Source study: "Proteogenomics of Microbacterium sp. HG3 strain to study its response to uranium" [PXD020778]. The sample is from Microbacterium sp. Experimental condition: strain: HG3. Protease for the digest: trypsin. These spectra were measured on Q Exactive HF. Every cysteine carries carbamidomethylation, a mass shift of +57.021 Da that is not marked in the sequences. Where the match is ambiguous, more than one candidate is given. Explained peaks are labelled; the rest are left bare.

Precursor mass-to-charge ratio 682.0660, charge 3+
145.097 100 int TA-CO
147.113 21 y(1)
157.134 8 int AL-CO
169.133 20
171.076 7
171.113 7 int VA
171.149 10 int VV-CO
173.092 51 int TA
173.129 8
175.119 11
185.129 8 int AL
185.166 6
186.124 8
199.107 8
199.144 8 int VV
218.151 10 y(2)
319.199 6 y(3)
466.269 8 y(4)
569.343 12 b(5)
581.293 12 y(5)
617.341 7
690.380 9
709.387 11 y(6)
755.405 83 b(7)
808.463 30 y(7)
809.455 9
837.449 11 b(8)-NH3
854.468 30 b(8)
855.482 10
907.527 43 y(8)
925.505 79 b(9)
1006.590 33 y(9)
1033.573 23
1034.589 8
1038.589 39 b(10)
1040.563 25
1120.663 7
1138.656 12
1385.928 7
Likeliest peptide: RALLDADVALVVVKDFTAK, confident, 99%
Monoisotopic mass: 2043.1728 Da | Mass error: +1.6 ppm | Backbone bonds with an ion: 13 of 18 | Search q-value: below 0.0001 | Precursor neutral mass: 2043.176 Da | Stretches of unproven order: R1-D5, A6-D7